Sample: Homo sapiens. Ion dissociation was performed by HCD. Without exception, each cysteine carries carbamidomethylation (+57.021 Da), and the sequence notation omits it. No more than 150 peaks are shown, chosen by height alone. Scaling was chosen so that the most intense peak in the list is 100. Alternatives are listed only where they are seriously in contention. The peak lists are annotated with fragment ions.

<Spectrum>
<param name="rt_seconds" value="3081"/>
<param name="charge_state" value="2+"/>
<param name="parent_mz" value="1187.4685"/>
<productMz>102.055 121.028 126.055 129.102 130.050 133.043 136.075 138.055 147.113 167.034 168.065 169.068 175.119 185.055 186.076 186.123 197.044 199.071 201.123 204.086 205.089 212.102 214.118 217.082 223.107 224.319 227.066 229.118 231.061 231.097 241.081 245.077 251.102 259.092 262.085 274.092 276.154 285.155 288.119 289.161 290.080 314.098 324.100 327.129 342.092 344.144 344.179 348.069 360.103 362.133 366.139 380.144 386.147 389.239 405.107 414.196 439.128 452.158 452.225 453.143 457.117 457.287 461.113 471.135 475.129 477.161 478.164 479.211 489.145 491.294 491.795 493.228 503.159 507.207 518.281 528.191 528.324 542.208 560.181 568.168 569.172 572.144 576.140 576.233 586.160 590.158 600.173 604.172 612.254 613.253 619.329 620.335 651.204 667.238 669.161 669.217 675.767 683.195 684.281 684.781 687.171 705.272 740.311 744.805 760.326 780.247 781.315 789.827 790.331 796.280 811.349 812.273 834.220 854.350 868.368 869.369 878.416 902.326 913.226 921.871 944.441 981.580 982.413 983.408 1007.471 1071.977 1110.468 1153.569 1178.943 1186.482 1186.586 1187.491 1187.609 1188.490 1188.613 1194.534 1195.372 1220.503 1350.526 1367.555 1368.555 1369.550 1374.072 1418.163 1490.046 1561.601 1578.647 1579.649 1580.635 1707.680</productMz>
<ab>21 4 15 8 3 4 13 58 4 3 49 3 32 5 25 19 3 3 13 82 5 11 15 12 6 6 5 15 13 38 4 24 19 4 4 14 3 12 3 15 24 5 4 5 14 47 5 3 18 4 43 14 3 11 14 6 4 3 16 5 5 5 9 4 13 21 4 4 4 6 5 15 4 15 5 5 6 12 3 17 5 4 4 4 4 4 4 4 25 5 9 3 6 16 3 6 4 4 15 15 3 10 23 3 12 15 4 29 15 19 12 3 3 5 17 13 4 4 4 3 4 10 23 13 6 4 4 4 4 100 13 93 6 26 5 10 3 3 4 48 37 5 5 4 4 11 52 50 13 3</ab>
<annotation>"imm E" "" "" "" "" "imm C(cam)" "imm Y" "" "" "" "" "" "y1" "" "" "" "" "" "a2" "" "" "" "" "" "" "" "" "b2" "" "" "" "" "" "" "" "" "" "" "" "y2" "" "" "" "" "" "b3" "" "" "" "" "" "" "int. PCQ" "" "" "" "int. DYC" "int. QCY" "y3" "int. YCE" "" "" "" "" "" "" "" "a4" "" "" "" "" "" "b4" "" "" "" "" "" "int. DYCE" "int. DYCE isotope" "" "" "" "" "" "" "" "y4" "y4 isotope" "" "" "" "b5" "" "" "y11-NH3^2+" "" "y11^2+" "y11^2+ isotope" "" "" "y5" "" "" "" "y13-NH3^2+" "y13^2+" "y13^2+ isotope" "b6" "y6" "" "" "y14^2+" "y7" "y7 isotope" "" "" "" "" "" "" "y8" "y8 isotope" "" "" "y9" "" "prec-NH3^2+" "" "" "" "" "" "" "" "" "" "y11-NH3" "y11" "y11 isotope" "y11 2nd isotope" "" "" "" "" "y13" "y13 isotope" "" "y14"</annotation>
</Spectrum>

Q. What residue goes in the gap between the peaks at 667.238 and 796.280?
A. The match is glutamate (E): gap 129.042, residue mass 129.043.

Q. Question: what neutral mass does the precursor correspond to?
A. 2372.922 Da, i.e. (m/z − 1.00728) × 2.

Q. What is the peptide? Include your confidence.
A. DIDYCEPNPCQNGAQCYNR
Estimated confidence: 99%
Other candidates: n/a

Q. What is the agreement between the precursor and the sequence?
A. A theoretical m/z of 1187.4677 puts the error at +0.7 ppm.

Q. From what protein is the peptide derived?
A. Protein jagged-1 (JAG1, P78504), residues 525 to 543.

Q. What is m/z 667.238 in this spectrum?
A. m/z 667.238 is due to b5, that is, the first 5 residues (DIDYC), charge 1+.